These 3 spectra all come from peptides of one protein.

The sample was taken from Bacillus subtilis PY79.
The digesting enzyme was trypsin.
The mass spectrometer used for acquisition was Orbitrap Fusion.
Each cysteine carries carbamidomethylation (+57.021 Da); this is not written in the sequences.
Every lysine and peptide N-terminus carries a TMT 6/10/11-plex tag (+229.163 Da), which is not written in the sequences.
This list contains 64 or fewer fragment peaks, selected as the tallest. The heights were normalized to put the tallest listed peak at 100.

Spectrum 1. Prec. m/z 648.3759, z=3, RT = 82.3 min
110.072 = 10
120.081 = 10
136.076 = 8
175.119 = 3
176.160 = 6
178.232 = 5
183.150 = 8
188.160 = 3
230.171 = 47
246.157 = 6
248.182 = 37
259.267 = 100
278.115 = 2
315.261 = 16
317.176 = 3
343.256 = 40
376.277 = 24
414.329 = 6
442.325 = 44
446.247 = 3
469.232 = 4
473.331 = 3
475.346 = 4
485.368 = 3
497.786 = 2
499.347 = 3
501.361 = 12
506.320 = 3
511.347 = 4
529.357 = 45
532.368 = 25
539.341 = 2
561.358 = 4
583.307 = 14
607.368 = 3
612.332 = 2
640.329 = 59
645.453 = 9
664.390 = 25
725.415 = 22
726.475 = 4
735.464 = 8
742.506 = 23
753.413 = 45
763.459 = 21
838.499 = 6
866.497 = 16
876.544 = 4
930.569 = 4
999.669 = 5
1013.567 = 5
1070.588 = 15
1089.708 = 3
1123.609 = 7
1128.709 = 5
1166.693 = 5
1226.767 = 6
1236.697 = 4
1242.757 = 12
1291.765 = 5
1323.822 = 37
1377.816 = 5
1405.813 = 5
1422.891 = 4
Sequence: SEHGLLFGMPIGVK
Match probability: 99%
Interpreted peaks: immonium H at 110.07 | immonium F at 120.08 | intact tag at 230.17 | y1 at 376.28 | b2 at 446.25 | y2 at 475.35 | y3 at 532.37 | b3 at 583.31 | a4 at 612.33 | b4 at 640.33 | y4 at 645.45 | a5 at 725.42 | y5 at 742.51 | b5 at 753.41 | a6 at 838.50 | b6 at 866.50 | y7 at 930.57 | b7 at 1013.57 | b8 at 1070.59

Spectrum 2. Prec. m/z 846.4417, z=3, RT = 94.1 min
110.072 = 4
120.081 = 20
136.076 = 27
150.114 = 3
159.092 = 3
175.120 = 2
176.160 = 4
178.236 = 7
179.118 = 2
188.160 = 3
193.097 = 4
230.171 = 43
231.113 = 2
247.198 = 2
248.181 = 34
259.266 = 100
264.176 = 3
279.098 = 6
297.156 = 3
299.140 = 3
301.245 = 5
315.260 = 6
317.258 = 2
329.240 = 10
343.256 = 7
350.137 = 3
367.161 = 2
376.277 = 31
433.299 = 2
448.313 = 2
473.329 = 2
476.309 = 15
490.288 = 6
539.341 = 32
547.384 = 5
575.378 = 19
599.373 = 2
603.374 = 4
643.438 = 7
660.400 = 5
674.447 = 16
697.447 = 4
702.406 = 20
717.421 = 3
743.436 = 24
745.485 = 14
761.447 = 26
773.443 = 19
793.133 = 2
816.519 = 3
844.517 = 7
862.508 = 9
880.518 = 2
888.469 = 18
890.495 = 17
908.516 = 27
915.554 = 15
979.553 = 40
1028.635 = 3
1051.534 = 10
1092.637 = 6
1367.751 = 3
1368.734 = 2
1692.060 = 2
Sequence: IM[Oxidation]LGTFALSSGYYDAYYK
Match probability: 99%
Interpreted peaks: immonium F at 120.08 | immonium Y at 136.08 | intact tag at 230.17 | internal YD at 279.10 | a1 at 315.26 | b1 at 343.26 | internal YDA at 350.14 | y1 at 376.28 | b2 at 490.29 | y2 at 539.34 | a3 at 575.38 | b3 at 603.37 | b4 at 660.40 | b5-CH4SO at 697.45 | y3 at 702.41 | b5-H2O at 743.44 | b5 at 761.45 | y4 at 773.44 | b6-CH4SO at 844.52 | a6 at 880.52 | y5 at 888.47 | b6 at 908.52 | b7-CH4SO at 915.55 | b7 at 979.55 | b8-CH4SO at 1028.64 | y6 at 1051.53 | b8 at 1092.64

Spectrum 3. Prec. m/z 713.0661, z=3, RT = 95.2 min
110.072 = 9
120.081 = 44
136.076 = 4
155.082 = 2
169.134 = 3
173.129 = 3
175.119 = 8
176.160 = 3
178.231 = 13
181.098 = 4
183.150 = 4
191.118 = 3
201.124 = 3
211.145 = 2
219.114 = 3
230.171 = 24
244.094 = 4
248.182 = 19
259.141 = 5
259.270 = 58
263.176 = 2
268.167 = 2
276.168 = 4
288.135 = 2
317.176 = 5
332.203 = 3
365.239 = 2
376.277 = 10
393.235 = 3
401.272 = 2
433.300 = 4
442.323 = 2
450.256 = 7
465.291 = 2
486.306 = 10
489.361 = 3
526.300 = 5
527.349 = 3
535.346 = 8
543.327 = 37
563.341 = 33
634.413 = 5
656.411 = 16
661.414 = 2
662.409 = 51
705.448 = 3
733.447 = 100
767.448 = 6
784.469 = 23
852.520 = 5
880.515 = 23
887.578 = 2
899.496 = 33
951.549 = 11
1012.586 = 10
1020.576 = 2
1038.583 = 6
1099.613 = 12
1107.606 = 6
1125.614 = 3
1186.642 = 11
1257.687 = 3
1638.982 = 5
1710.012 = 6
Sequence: YGLVAFASSLDQIGPITR
Match probability: 99%
Interpreted peaks: immonium F at 120.08 | immonium Y at 136.08 | internal GP at 155.08 | internal SL-CO at 173.13 | y1 at 175.12 | internal PI-CO at 183.15 | internal AF-CO at 191.12 | internal SL at 201.12 | internal PI at 211.15 | internal AF at 219.11 | intact tag at 230.17 | internal DQ at 244.09 | y2-NH3 at 259.14 | internal IGP at 268.17 | y2 at 276.17 | a1 at 365.24 | b1 at 393.24 | b2 at 450.26 | y4 at 486.31 | y5-NH3 at 526.30 | a3 at 535.35 | y5 at 543.33 | b3 at 563.34 | a4 at 634.41 | y6 at 656.41 | b4 at 662.41 | a5 at 705.45 | b5 at 733.45 | y7-NH3 at 767.45 | y7 at 784.47 | a6 at 852.52 | b6 at 880.52 | y8 at 899.50 | b7 at 951.55 | y9 at 1012.59 | b8-H2O at 1020.58 | b8 at 1038.58 | y10 at 1099.61 | b9-H2O at 1107.61 | b9 at 1125.61 | y11 at 1186.64 | y12 at 1257.69

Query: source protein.
Glutamyl-tRNA(Gln) amidotransferase subunit A (gatA, O06491).

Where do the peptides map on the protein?
SEHGLLFGMPIGVK (66-79), YGLVAFASSLDQIGPITR (201-218), IMLGTFALSSGYYDAYYK (359-376).

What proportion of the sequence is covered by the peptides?
They account for 50 of the protein's 485 residues (10%).